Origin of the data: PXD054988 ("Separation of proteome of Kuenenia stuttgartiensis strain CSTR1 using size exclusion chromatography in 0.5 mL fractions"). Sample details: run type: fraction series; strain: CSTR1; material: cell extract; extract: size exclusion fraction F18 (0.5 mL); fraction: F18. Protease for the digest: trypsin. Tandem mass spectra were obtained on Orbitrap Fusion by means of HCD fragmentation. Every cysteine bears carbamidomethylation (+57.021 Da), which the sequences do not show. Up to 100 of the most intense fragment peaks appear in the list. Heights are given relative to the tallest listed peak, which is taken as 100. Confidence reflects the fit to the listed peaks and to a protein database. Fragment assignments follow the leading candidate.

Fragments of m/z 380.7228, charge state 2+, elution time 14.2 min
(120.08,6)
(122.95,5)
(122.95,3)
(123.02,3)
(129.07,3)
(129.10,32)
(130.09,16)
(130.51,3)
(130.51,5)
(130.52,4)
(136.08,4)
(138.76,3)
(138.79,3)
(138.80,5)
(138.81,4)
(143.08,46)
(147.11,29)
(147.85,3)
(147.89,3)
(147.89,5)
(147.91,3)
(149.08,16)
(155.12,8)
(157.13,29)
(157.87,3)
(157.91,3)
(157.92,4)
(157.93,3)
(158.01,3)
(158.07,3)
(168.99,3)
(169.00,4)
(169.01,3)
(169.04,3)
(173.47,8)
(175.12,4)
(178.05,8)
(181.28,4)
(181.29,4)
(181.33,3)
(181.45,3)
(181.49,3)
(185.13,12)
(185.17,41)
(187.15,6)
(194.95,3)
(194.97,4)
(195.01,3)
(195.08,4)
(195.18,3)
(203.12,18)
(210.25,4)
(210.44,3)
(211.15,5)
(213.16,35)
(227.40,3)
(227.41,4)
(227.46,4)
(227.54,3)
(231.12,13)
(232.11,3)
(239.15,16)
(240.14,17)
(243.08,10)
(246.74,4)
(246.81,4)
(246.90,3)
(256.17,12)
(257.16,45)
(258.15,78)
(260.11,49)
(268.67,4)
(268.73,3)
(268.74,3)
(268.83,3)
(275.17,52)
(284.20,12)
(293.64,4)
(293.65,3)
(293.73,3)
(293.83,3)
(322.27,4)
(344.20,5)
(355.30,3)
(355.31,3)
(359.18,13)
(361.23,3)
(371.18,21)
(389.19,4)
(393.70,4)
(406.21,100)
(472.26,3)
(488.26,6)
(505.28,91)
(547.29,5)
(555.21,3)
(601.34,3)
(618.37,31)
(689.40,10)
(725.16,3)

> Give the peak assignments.
y1 +K at 147.11; y2 +Q at 275.17; y3 +M at 406.21; y4 +V at 505.28; y5 +I at 618.37; y6 +A at 689.40; b2 +AA at 143.08; b3 +I at 256.17; y1-H2O at 129.10; y1-NH3 at 130.09; y2-H2O at 257.16; y2-NH3 at 258.15; y3-NH3 at 389.19; y4-NH3 at 488.26; y5-NH3 at 601.34; int. AI-CO at 157.13; int. AI at 185.13; int. IV-CO at 185.17; int. VM-CO at 203.12; int. IV at 213.16; int. VM at 231.12; int. MQ-CO at 232.11; int. MQ at 260.11; int. AIV at 284.20; int. IVM at 344.20; int. VMQ at 359.18; int. IVMQ at 472.26

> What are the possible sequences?
AAIVMQK, near certain, 99%

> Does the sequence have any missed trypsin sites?
None were missed.

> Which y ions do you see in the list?
y1, y2, y3, y4, y5 and y6.

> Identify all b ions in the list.
b2 and b3.

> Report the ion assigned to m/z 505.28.
For m/z 505.28, the assignment is y4: the last 4 residues (VMQK), charge 1+.